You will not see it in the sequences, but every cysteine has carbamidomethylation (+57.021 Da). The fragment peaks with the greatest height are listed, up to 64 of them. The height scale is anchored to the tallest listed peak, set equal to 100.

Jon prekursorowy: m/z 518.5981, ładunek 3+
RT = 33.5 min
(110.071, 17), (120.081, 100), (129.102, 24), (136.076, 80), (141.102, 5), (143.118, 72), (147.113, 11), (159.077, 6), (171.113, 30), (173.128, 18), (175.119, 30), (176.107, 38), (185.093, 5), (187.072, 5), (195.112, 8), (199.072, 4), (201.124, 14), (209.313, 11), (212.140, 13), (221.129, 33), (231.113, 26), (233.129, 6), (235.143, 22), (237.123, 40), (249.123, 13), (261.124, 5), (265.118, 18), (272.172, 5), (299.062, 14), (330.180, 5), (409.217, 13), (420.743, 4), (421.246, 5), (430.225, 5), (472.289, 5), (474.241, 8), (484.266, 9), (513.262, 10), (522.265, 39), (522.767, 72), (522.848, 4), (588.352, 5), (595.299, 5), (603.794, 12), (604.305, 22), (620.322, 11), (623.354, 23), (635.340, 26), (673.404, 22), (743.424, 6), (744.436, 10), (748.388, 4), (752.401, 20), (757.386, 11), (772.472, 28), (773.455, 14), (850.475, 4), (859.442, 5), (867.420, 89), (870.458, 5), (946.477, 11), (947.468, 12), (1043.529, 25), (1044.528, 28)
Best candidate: FTVYPSSHYVTPR - confident
Modified residues: none
Explained intensity: 36%
Cleavages seen: 8 of 12
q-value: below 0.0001
Observed mass: 1552.772 Da
Explained peaks:
(110.071, 17) = H immonium, (120.081, 100) = F immonium, (129.102, 24) = ?, (136.076, 80) = Y immonium, (141.102, 5) = ?, (143.118, 72) = ?, (147.113, 11) = ?, (159.077, 6) = ?, (171.113, 30) = ?, (173.128, 18) = ?, (175.119, 30) = y1, (176.107, 38) = ?, (185.093, 5) = ?, (187.072, 5) = ?, (195.112, 8) = ?, (199.072, 4) = ?, (201.124, 14) = ?, (209.313, 11) = ?, (212.140, 13) = ?, (221.129, 33) = a2, (231.113, 26) = b2-H2O, (233.129, 6) = ?, (235.143, 22) = ?, (237.123, 40) = ?, (249.123, 13) = b2, (261.124, 5) = ?, (265.118, 18) = ?, (272.172, 5) = y2, (299.062, 14) = ?, (330.180, 5) = b3-H2O, (409.217, 13) = ?, (420.743, 4) = ?, (421.246, 5) = ?, (430.225, 5) = y7^2, (472.289, 5) = y4, (474.241, 8) = ?, (484.266, 9) = ?, (513.262, 10) = y9-H2O^2, (522.265, 39) = y9^2, (522.767, 72) = ?, (522.848, 4) = ?, (588.352, 5) = ?, (595.299, 5) = ?, (603.794, 12) = y10^2, (604.305, 22) = ?, (620.322, 11) = ?, (623.354, 23) = ?, (635.340, 26) = ?, (673.404, 22) = ?, (743.424, 6) = ?, (744.436, 10) = ?, (748.388, 4) = ?, (752.401, 20) = ?, (757.386, 11) = ?, (772.472, 28) = ?, (773.455, 14) = ?, (850.475, 4) = ?, (859.442, 5) = y7, (867.420, 89) = ?, (870.458, 5) = ?, (946.477, 11) = y8, (947.468, 12) = ?, (1043.529, 25) = y9, (1044.528, 28) = y9 isotope

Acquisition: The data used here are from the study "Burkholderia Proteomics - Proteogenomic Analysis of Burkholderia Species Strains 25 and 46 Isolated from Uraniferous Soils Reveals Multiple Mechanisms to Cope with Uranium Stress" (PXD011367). The sample was prepared from Burkholderia sp. H5.7(2011). Recorded for this sample: strain: SRS-46; genome: SAMN08567954; material: cells; treatment: uranyl nitrate; dose: 1000 µM uranium; time: 1 day; medium: 4 M medium with 0.04% yeast extract. Proteolysis was carried out with trypsin. What were the spectra measured on? Q Exactive.